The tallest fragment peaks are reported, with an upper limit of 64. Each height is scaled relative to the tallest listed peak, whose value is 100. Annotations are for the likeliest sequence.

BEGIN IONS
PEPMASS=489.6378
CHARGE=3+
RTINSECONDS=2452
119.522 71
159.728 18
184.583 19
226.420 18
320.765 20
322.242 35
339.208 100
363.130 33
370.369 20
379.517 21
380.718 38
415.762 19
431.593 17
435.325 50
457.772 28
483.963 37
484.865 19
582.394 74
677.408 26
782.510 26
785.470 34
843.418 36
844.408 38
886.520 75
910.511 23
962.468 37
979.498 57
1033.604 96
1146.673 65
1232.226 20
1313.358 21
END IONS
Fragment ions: z4 (785.470), z5 (886.520), c1 (435.325), c2 (582.394), c4 (782.510), c6 (1033.604), prec-NH3+++ (483.963)
Candidates:
1) [TMTpro]-IFTVNHK[TMTpro], probability 0.95
PTMs: a TMTpro tag on the N-terminus and a TMTpro tag on K7 | Elemental formula: C56[13C]14H113N13[15N]4O16 | Theoretical neutral mass: 1465.8902 Da | Intensity explained: 33% | Backbone bonds with an ion: 5 of 6 | Protein: Complement C3 (C3, P01024) | Taxon: Homo sapiens | Measured neutral mass: 1465.892 Da | Order not fixed by the main ion series: N5-H6

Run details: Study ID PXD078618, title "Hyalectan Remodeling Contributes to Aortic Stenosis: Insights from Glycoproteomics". Sample: Homo sapiens. Sample conditions: material: aortic valve leaflet; extract: guanidine HCl extract, glycopeptide enriched (HILIC-Z); multiplexed groups: control valve, noncalcified and calcified regions of diseased valve, pooled reference. The digesting enzyme was trypsin. Instrument = Orbitrap Ascend; fragmentation = EThcD.